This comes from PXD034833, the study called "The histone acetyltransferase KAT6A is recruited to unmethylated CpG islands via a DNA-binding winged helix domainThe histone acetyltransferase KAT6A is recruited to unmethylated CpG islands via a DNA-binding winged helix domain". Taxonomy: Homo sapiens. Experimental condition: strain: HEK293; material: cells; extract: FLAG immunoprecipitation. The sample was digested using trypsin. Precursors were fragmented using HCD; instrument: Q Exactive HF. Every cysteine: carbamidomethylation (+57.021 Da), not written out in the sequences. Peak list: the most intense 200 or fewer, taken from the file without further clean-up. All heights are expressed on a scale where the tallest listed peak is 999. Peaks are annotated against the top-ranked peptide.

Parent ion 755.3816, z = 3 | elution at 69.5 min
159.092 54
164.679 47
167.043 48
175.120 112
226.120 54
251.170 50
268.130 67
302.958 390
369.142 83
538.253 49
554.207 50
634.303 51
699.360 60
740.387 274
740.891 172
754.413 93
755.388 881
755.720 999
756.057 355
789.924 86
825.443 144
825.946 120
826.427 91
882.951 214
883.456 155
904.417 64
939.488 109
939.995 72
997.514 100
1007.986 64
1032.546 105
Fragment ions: 175.120 is y1 +R; 740.387 is y12^2+; 789.924 is y13^2+ +V; 825.443 is y14^2+ +A; 882.951 is y15^2+ +D; 939.488 is y16^2+ +L; 1032.546 is y18^2+ +AD; 369.142 is b4-H2O; 755.388 is prec^3+; 740.891 is y12^2+ M+1; 755.720 is prec^3+ M+1; 756.057 is prec^3+ M+2; 825.946 is y14^2+ M+1; 883.456 is y15^2+ M+1; 939.995 is y16^2+ M+1
Best candidate: EAADLDAVPMSLSYEELVRR, fairly high
Mods: none
Molecular formula: C97H158N26O34S
Mass error: +3.3 ppm
Bonds covered: 7 of 19
Protein's organism: Homo sapiens
Measured neutral mass: 2263.123 Da
Order not fixed by the main ion series: E1-A2, A3-D4, P9-R19